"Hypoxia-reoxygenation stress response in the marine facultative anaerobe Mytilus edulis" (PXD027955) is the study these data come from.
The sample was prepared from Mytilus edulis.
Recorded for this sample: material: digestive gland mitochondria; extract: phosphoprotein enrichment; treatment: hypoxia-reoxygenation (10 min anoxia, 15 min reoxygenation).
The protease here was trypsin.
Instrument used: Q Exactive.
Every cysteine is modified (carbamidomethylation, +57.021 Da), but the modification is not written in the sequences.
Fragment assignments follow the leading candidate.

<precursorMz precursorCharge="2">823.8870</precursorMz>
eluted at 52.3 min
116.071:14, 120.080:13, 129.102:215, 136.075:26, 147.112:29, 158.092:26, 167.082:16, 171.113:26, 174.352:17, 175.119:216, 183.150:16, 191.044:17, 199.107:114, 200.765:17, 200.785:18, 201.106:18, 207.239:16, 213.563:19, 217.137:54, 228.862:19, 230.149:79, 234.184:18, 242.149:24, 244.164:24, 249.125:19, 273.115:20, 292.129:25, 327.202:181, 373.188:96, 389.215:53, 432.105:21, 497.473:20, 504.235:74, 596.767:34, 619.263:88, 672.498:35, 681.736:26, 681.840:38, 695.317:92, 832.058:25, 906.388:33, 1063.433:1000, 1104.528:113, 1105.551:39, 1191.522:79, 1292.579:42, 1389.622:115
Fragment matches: 1063.433 -> y9 | 175.119 -> y1 | 327.202 -> PTK internal | 1389.622 -> y12 | 199.107 -> PT internal | 695.317 -> y12++ | 619.263 -> y5 | 1191.522 -> y10 | 230.149 -> a3 | 504.235 -> y4 | 389.215 -> y3 | 1292.579 -> y11 | 158.092 -> y1-NH3 | 171.113 -> GL internal | 273.115 -> y2-NH3
Rank 1: SGLPTKPMTDDDVDR - 99%
Theoretical neutral mass: 1645.7618 Da
Precursor error: -1.4 ppm
Intensity explained: 66%
Cleavages seen: 8 of 14
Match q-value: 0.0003
Protein: Coatomer subunit beta (MEDL_36362, A0A8S3SQH0)
Residues: 621-635
Organism: Mytilus edulis
Precursor neutral mass: 1645.759 Da
Stretches of unproven order: S1-L3, P7-D10, V13-D14